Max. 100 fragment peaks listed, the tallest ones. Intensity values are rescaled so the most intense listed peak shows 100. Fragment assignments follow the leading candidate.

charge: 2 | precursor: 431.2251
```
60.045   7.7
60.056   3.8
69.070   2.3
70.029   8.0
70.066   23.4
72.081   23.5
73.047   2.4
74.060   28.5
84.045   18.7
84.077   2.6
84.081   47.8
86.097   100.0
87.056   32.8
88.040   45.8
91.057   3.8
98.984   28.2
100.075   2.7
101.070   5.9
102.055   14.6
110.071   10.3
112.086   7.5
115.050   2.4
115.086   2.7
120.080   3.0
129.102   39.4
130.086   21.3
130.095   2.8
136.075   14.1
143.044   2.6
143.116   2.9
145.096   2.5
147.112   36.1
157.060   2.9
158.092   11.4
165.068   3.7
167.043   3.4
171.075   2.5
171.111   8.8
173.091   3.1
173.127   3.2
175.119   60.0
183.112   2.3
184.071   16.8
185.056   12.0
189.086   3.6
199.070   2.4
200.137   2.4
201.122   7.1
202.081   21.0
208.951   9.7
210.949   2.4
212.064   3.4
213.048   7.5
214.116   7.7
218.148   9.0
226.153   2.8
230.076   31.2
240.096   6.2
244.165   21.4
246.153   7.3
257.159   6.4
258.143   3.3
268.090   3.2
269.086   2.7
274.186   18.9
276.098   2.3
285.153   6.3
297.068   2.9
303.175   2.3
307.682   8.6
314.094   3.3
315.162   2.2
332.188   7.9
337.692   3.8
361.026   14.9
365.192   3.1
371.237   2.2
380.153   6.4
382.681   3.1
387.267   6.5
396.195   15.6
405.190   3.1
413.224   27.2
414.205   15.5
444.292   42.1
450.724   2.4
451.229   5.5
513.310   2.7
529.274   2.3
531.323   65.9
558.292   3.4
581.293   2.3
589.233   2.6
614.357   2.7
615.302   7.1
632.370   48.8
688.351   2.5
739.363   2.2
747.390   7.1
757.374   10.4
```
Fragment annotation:
175.119: y1 +R
274.186: y2 +V
387.267: y3 +I
444.292: y4 +G
531.323: y5 +S
632.370: y6 +T
747.390: y7 +D
230.076: b2 +ND
158.092: y1-NH3
257.159: y2-NH3
513.310: y5-H2O
614.357: y6-H2O
307.682: y6-H2O++
212.064: b2-H2O
213.048: b2-NH3
314.094: b3-NH3
87.056: a1
202.081: a2
143.116: int. GI-CO
171.075: int. TS-H2O
171.111: int. GI
189.086: int. TS
258.143: int. SGI
60.045: S immonium
72.081: V immonium
74.060: T immonium
86.097: L/I immonium
88.040: D immonium
112.086: R-NH3 immonium
Suggested sequence: NDTSGIVR, 99%
PTMs: none
Precursor error: +0.5 ppm
Intensity explained: 51%
Backbone bonds with an ion: 7 of 7
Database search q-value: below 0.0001
Organism: Saccharomyces cerevisiae

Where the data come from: Organism(s): Saccharomyces cerevisiae. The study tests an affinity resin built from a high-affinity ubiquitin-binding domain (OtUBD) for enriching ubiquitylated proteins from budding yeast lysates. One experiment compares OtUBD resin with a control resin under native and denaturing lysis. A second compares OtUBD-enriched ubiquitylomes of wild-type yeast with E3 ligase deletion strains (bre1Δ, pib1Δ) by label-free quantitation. Conditions of this sample: material: whole cell lysate, affinity pulldown eluate; medium: YPD; time: mid-exponential phase. Digestion: trypsin. Run on Q Exactive.